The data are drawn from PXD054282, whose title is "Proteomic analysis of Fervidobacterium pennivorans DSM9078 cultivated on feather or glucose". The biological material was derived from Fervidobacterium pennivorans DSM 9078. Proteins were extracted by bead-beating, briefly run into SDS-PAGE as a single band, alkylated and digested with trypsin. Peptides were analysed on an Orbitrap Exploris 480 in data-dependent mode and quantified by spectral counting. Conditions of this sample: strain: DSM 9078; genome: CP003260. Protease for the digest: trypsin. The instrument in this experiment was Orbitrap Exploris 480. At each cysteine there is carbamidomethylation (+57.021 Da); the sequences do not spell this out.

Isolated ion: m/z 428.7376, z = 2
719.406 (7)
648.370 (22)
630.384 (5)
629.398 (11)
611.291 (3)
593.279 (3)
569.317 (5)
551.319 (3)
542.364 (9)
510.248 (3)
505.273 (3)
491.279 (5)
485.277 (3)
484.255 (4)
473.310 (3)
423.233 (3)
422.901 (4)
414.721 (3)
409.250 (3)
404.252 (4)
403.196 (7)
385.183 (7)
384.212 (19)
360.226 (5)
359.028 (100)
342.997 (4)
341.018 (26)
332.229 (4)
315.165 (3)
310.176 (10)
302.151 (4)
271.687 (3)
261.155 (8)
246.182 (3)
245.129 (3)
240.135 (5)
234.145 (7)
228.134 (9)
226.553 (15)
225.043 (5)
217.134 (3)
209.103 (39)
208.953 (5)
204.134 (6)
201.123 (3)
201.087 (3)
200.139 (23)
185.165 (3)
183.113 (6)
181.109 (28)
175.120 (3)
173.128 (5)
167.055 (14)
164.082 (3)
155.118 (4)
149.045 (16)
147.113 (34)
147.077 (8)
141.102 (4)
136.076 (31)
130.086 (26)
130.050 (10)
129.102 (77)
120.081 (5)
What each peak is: y1 +K at 147.113 | y2 +V at 246.182 | y4 +GT at 404.252 | y5 +F at 551.319 | y6 +P at 648.370 | y7 +A at 719.406 | b2 +HA at 209.103 | b5 +PFG at 510.248 | b6 +T at 611.291 | y1-H2O at 129.102 | y1-NH3 at 130.086 | b6-H2O at 593.279 | a2 at 181.109 | internal-PFG at 302.151 | internal-PFGT at 403.196 | imm(F) at 120.081
ID: HAPFGTVK
Confidence: 0.99
PTMs: none
Chemical formula: C40H61N11O10
Precursor mass error: +0.4 ppm
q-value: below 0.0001
Probably co-isolated: NLSPLKGK (2+, m/z 428.77): y2 at 204.134 | b2 at 228.134 | b3 at 315.165 | y3 at 332.229 | y5 at 542.364 | y6 at 629.398